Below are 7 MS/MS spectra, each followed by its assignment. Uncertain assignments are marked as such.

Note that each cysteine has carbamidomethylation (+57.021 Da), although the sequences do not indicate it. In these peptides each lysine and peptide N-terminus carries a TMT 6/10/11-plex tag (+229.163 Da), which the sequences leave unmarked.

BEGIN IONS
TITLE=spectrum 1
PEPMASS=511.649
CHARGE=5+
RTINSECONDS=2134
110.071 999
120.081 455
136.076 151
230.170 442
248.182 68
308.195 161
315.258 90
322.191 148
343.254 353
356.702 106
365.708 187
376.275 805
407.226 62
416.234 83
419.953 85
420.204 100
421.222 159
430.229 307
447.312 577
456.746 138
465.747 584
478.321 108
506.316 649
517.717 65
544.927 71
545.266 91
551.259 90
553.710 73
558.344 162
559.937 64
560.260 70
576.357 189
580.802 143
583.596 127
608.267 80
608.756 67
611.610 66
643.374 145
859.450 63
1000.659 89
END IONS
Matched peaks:
ion	m/z
y1+ +K	376.28
y2+ +A	447.31
y3+ +E	576.36
b1+ +L	343.25
b2+ +Y	506.32
b3+ +H	643.37
b3++	322.19
b4++ +S	365.71
b5+ +E	859.45
b5++	430.23
b6++ +A	465.75
y3-H2O+	558.34
b4-H2O++	356.70
b5-H2O++	421.22
b6-H2O++	456.75
b8-H2O++	580.80
a1+	315.26
a2+	478.32
imm H	110.07
imm F	120.08
imm Y	136.08
cleaved tag	230.17
Rank 1: LYHSEAFTVNFGDTEEAK and a calcium ion in place of two protons (+37.947 Da), position not fixed by the fragments (highly likely)
Precursor neutral mass: 2553.209 Da

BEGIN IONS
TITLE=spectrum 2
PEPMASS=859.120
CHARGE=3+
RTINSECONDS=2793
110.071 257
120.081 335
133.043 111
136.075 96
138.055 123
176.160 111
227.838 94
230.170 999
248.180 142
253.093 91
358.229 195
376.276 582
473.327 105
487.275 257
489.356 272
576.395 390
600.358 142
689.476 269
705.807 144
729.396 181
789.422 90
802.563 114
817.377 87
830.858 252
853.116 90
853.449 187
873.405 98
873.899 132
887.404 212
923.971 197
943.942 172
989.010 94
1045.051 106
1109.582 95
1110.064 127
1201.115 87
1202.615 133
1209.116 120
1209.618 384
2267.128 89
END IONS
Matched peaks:
ion	m/z
y1+ +K	376.28
y2+ +I	489.36
y3+ +S	576.40
y4+ +L	689.48
y5+ +L	802.56
y13++	923.97
y15++ +IE	1045.05
y16++ +E	1109.58
b1+ +Q	358.23
b2+ +E	487.28
b3+ +I	600.36
b4+ +E	729.40
precursor-H2O+++	853.12
precursor-NH3+++	853.45
imm C(cam)	133.04
imm Y	136.08
cleaved tag	230.17
Rank 1: QEIECQNQEYSLLLSIK with a sodium ion in place of a proton (+21.982 Da) (unlocalised) (highly likely)
Precursor neutral mass: 2574.338 Da

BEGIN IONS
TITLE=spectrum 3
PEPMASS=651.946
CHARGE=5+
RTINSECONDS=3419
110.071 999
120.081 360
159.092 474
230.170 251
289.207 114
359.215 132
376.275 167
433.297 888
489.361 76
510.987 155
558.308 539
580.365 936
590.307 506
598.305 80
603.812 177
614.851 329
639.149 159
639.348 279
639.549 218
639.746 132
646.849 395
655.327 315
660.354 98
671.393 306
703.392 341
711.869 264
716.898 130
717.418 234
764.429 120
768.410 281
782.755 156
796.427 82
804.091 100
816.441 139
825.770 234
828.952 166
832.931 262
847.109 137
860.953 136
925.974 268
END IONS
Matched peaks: nothing assigned
Rank 1: unassigned
Precursor neutral mass: 3254.694 Da

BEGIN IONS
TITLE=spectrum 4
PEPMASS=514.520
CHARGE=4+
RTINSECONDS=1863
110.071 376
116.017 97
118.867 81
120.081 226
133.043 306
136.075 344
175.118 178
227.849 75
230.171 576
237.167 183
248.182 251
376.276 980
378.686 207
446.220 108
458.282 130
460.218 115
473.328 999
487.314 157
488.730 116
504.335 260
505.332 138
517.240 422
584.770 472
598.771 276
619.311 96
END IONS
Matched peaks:
ion	m/z
y1+ +K	376.28
y2+ +P	473.33
y2++	237.17
b4++	378.69
b5++ +Y	460.22
b6++ +G	488.73
b7++ +G	517.24
b8++ +Y	598.77
imm H	110.07
imm C(cam)	133.04
imm Y	136.08
cleaved tag	230.17
Rank 1: CVNH(ox)YGGYLCLPK (about even)
Precursor neutral mass: 2054.051 Da

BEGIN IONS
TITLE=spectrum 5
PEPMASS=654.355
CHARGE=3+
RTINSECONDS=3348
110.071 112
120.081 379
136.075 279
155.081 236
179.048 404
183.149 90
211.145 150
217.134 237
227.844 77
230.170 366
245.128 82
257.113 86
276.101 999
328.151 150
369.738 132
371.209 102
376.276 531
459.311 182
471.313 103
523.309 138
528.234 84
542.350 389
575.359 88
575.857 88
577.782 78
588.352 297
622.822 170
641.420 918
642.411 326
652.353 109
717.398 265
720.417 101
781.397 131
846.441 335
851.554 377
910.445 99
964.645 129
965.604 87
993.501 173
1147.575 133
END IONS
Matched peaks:
ion	m/z
y1+ +C	179.05
y2+ +P	276.10
b3+ +AIG	471.31
b4+ +A	542.35
b5+ +V	641.42
b7+ +PL	851.55
b8+ +I	964.65
imm Y	136.08
cleaved tag	230.17
Rank 1: AIGAVPLIQGEYMIPC (highly likely)
Modifications: only the fixed ones
Chemical formula: C86[13C]4H146N19[15N]O24S2
Matched intensity: 43%
Precursor neutral mass: 1960.043 Da

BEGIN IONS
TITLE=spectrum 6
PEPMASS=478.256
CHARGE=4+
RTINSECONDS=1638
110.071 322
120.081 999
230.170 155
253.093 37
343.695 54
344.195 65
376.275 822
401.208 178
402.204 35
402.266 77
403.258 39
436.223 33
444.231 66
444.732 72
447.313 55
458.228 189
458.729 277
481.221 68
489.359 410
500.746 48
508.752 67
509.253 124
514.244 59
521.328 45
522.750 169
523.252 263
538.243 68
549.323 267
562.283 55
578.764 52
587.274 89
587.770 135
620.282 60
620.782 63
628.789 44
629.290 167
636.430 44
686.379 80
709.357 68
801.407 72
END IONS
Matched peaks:
ion	m/z
y1+ +K	376.28
y2+ +L	489.36
y3+ +F	636.43
b3+ +TAF	549.32
b4+ +H	686.38
b4++	343.70
b5+ +D	801.41
b5++	401.21
b6++ +N	458.23
b7++ +E	522.75
b8++ +E	587.27
b8-NH3++	578.76
b9-H2O++	628.79
a3+	521.33
internal HD	253.09
imm H	110.07
imm F	120.08
cleaved tag	230.17
Rank 1: TAFHDNEETFLK (almost certain)
Modifications: only the fixed ones
Chemical formula: C81[13C]8H134N18[15N]2O26
Matched intensity: 67%
Precursor neutral mass: 1908.995 Da

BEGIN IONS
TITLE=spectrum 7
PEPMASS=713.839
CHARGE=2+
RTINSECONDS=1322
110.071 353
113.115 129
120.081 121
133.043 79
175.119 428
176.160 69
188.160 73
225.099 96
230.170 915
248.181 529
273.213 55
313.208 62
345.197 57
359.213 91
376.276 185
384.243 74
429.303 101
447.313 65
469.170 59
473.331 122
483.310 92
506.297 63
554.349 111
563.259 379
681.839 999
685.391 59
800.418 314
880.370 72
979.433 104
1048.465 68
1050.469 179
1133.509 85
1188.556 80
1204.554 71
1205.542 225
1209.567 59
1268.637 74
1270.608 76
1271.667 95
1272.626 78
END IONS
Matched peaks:
ion	m/z
y1+ +R	175.12
y4+ +LCD	563.26
y7+ +AMD	880.37
y8+ +V	979.43
y9+ +A	1050.47
b2-CH4SO+	384.24
b3-CH4SO+	483.31
b4-CH4SO+	554.35
b5-CH4SO+	685.39
b6-CH4SO+	800.42
b9-CH4SO+	1188.56
precursor-CH4SO++	681.84
imm C(cam)	133.04
cleaved tag	230.17
Rank 1: M(ox)AVAMDLCDR (almost certain)
Modifications: oxidation on M1
Chemical formula: C54[13C]4H100N15[15N]O19S3
Matched intensity: 56%
Precursor neutral mass: 1425.663 Da

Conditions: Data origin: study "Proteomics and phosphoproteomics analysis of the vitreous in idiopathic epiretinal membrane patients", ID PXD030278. Sample from Homo sapiens. The sample: material: vitreous humor. The protease used was trypsin. The measurements used Orbitrap Exploris 480 as the mass spectrometer and HCD for fragmentation.